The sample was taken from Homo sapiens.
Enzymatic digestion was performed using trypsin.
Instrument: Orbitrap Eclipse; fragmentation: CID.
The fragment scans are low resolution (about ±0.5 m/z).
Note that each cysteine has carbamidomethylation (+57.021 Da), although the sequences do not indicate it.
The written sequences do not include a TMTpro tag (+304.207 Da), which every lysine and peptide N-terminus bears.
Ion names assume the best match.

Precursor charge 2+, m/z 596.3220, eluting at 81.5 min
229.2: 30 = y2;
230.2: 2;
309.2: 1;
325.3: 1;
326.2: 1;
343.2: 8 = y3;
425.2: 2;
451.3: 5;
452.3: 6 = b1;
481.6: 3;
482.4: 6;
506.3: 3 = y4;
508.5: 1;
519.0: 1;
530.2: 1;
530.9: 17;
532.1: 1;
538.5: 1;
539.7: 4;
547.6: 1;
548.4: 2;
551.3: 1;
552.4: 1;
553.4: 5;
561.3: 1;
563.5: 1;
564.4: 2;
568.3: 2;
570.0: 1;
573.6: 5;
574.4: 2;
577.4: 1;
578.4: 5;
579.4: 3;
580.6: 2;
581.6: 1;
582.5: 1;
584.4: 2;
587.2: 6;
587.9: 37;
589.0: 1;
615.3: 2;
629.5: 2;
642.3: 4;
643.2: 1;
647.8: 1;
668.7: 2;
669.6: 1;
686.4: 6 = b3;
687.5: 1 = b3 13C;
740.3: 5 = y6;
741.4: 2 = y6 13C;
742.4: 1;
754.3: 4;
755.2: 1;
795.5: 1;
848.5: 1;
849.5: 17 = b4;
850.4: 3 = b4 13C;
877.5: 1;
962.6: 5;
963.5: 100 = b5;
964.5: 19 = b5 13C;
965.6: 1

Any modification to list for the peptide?
No, nothing to report.

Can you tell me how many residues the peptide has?
The peptide has 7 residues.

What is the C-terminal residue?
Leucine or isoleucine (L/I).

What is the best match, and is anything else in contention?
FYAYNPL
Estimated probability: 99%
Next best: none

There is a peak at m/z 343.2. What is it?
The peak at m/z 343.2 belongs to y3, i.e. the last 3 residues (NPL), charge 1+.

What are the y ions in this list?
y2, y3, y4 and y6.

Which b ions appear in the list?
b1, b3, b4 and b5.